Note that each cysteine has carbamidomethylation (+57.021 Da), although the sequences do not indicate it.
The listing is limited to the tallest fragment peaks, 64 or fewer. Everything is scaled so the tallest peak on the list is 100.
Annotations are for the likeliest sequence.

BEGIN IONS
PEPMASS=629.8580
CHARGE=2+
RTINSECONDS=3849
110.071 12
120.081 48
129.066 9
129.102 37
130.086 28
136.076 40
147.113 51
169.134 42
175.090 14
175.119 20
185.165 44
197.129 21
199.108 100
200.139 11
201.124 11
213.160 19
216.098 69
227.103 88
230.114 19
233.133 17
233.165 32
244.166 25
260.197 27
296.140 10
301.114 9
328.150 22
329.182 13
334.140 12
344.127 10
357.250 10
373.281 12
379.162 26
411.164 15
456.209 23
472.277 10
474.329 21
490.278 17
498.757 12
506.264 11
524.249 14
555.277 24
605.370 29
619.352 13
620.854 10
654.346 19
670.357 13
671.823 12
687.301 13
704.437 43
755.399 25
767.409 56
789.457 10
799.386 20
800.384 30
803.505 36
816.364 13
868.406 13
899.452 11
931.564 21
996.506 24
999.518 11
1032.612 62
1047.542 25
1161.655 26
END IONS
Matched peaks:
147.113 → y1
260.197 → y2
373.281 → y3
474.329 → y4
605.370 → y5
704.437 → y6
803.505 → y7
931.564 → y8
1032.612 → y9
1161.655 → y10
227.103 → b2
328.150 → b3
456.209 → b4
555.277 → b5
654.346 → b6
999.518 → b9
129.102 → y1-H2O
130.086 → y1-NH3
199.108 → a2
620.854 → precursor-H2O 2+
230.114 → int TQ
329.182 → int TQV
Peptide candidates:
* PETQVVMTLLK (prob. 0.99)
Mods: none; Formula: C56H99N13O17S; Theoretical neutral mass: 1257.7003 Da; Error: +0.9 ppm; Backbone bonds with an ion: 10 of 10; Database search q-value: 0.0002; Organism: Dehalobacter restrictus; Cleavage: one end was not made by the enzyme

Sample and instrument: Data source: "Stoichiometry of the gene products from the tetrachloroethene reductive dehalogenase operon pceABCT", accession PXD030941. Species: Dehalobacter restrictus. Protease for the digest: trypsin. The mass spectrometer used was Orbitrap Exploris 480, with HCD as the fragmentation method.